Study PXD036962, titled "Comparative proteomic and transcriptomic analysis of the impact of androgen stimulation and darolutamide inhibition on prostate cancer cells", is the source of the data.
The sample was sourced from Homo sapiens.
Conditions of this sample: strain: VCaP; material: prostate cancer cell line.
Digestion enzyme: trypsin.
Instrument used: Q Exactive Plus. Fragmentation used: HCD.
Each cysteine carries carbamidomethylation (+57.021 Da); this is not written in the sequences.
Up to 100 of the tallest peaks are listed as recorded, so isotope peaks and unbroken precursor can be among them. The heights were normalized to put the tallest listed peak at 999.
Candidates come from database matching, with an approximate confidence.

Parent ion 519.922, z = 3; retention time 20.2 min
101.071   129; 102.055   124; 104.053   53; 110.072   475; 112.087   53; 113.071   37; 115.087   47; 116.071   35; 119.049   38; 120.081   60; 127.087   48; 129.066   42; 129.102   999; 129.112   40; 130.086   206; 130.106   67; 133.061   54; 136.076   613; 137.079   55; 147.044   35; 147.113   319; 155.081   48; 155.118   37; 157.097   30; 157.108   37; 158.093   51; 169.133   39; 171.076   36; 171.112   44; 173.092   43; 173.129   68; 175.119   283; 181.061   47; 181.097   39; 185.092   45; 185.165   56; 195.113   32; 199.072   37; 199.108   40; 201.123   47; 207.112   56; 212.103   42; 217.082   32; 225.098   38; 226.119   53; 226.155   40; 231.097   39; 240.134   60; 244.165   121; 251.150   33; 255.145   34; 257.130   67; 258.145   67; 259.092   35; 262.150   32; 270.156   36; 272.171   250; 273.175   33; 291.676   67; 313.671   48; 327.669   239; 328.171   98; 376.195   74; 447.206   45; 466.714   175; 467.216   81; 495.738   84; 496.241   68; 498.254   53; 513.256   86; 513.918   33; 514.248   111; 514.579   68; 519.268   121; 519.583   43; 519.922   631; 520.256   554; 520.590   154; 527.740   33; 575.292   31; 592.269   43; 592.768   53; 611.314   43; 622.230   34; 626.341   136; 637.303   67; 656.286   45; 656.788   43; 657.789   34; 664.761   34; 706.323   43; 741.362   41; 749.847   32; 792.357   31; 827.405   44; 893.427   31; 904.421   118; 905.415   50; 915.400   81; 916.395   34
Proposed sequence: RRPEDYDIHNSR
Assignment confidence: confident, 99%
Elemental formula: C64H100N24O22 | Theoretical neutral mass: 1556.7444 Da | Matched intensity: 49% | Bond coverage: 9 of 11 | Taxon: Homo sapiens
What each peak is: 175.119 y1 +R, 262.150 y2 +S, 376.195 y3 +N, 513.256 y4 +H, 257.130 y4++, 626.341 y5 +I, 313.671 y5++, 741.362 y6 +D, 904.421 y7 +Y, 157.108 b2++ +RR, 270.156 b4++ +PE, 327.669 b5++ +D, 466.714 b7++ +YD, 158.093 y1-NH3, 637.303 b5-NH3, 915.400 b7-NH3, 129.112 a1, 513.918 precursor-H2O+++, 514.248 precursor-NH3+++, 519.922 precursor+++, 102.055 E immonium, 110.072 H immonium, 112.087 R-NH3 immonium, 136.076 Y immonium, 137.079 Y immonium 13C, 328.171 b5++ 13C, 467.216 b7++ 13C, 514.579 precursor-NH3+++ 13C, 520.256 precursor+++ 13C, 520.590 precursor+++ 13C2, 916.395 b7-NH3 13C